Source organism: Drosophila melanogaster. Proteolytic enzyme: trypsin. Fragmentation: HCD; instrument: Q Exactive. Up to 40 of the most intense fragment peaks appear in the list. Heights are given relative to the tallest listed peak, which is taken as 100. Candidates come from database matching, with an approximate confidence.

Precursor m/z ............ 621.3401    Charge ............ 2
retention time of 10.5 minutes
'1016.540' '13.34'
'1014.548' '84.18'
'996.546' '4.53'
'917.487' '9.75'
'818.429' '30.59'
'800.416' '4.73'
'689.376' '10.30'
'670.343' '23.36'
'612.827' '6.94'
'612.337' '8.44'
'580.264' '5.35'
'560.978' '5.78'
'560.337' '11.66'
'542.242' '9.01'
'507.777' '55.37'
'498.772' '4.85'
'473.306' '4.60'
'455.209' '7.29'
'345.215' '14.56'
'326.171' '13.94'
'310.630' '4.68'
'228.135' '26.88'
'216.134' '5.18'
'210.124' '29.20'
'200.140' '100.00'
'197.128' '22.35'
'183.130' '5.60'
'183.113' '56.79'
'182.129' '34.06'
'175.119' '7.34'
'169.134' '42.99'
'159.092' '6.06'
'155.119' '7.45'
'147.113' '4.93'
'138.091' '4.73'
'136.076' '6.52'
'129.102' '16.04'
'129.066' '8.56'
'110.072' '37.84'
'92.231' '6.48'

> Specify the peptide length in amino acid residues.
The peptide has 11 residues.

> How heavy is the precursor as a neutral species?
First m/z − 1.00728, then × 2: 1240.666 Da.

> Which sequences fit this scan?
QVPVEESKPTK
Match confidence: secure
Other candidates: none

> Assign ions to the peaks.
- y1, 147.11
- y3, 345.22
- y4, 473.31
- y5, 560.34
- y6, 689.38
- y7, 818.43
- y8, 917.49
- y9, 1014.55
- y9++, 507.78
- b2, 228.14
- y1-H2O, 129.10
- y7-H2O, 800.42
- y9-H2O, 996.55
- y9-H2O++, 498.77
- b2-H2O, 210.12
- a2, 200.14
- p-H2O++, 612.34
- p-NH3++, 612.83
- int. VP-CO, 169.13
- int. VP, 197.13
- int. SK, 216.13
- int. PVE, 326.17
- int. PVEESK, 670.34

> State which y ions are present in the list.
y1, y3, y4, y5, y6, y7, y8 and y9.

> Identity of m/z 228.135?
The peak at m/z 228.135 is assigned to b2, which represents the first 2 residues (QV), charge 1+.

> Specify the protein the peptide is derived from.
Hemolectin, isoform A (Hml, Q9VU94), residues 2414 to 2424.